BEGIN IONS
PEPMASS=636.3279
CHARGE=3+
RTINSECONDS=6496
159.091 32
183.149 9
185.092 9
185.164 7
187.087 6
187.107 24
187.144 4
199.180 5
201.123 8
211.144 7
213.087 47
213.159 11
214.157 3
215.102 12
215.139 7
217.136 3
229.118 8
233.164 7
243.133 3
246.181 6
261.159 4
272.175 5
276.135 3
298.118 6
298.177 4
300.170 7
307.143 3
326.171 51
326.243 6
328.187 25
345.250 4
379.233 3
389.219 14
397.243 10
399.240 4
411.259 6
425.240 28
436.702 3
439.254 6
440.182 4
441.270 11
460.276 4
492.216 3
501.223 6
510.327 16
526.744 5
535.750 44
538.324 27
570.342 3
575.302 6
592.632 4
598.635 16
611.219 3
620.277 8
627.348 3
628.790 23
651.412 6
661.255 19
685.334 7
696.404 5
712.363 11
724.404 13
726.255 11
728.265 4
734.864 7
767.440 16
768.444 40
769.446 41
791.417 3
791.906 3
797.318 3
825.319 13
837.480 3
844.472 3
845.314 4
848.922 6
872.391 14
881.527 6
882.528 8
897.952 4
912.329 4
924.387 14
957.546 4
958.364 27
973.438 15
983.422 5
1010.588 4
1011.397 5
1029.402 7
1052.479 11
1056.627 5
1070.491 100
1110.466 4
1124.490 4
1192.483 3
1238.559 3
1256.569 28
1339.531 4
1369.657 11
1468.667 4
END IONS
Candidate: IPDIVLWPTC(cam)HDDVVK 0.99
Mods: carbamidomethylation on C10 | Chemical formula: C87H135N21O25S | Error: -2.1 ppm | Share of listed intensity explained: 67% | From protein: Alkyldihydroxyacetonephosphate synthase, peroxisomal (AGPS, O00116) | Protein positions: 205-220 | Taxon: Homo sapiens | Measured neutral mass: 1905.962 Da | Order not fixed by the main ion series: V15-K16
Ions assigned: 1070.491 y9, 326.171 b3, 213.087 int PD, 535.750 y9++, 159.091 imm(W), 425.240 int PDIV, 1256.569 y10, 538.324 b5, 328.187 int DIV, 187.107 int DV-CO, 628.790 y10++, 510.327 a5, 598.635 y15+++, 973.438 y8, 872.391 y7, 724.404 int PDIVLW, 215.102 int DV, 726.255 int PTC(cam)HDD, 441.270 int DIVL, 712.363 y6, 1369.657 y11, 213.159 int IV, 1052.479 y9-H2O, 183.149 a2, 185.092 int PD-CO, 229.118 int DI, 201.123 int DI-CO, 620.277 y10-NH3++, 685.334 y11++, 734.864 y12++, 300.170 int LW, 185.164 int IV-CO, 211.144 b2, 848.922 y14++, 439.254 b4, 246.181 y2, 651.412 b6, 326.243 int IVL, 575.302 y5, 411.259 a4, 272.175 int LW-CO, 526.744 y9-H2O++, 298.177 a3, 345.250 y3, 460.276 y4, 399.240 int VLW, 1238.559 y10-H2O, 791.417 y13++, 837.480 b7, 436.702 y7++

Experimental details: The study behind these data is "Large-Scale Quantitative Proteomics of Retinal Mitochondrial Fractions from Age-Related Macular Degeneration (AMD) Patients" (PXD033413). organism=Homo sapiens. Experimental condition: material: retinal pigment epithelium, organelle-enriched fraction; clinical group: no AMD (Minnesota Grading System stage 1). The digesting enzyme was trypsin. The instrument used was Orbitrap Fusion Lumos.